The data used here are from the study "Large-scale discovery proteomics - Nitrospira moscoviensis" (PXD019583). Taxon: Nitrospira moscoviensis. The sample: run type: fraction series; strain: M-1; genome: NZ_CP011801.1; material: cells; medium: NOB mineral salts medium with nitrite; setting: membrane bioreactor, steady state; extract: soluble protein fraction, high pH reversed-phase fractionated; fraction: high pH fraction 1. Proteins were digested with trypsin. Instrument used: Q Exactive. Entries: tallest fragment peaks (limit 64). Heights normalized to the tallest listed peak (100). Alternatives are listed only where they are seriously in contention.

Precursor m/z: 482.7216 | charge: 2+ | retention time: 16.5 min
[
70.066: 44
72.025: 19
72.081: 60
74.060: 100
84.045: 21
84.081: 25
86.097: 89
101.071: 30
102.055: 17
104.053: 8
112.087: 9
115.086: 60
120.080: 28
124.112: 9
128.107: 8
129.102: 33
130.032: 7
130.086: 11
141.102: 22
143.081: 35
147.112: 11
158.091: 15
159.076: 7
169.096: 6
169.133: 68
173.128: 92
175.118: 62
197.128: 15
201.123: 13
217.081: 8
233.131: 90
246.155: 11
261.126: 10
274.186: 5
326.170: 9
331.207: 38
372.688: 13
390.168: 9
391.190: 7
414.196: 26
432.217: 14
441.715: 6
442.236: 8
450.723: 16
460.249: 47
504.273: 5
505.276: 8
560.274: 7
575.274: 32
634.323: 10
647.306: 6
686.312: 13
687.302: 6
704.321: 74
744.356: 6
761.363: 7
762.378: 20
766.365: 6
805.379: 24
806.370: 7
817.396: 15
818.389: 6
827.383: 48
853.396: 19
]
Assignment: M(ox)LEDEGVR
Assignment confidence: very strong, 99%
Modified residues: oxidation on M1 | Explained intensity: 42% | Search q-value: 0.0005 | Protein: Pyruvate:ferredoxin oxidoreductase alpha subunit (porA, A0A0K2G8Q9) | Location: 307-314 | Organism: Nitrospira moscoviensis | Neutral mass: 963.429 Da
Explained peaks: 72.08 immonium V, 84.05 immonium E-H2O, 86.10 immonium L/I, 102.06 immonium E, 104.05 immonium M, 112.09 immonium R-NH3, 158.09 y1-NH3, 175.12 y1, 197.13 b2-CH4SO, 233.13 a2, 261.13 b2, 274.19 y2, 326.17 b3-CH4SO, 331.21 y3, 390.17 b3, 442.24 y4-H2O, 450.72 precursor-CH4SO(2+), 460.25 y4, 575.27 y5, 686.31 y6-H2O, 704.32 y6, 817.40 y7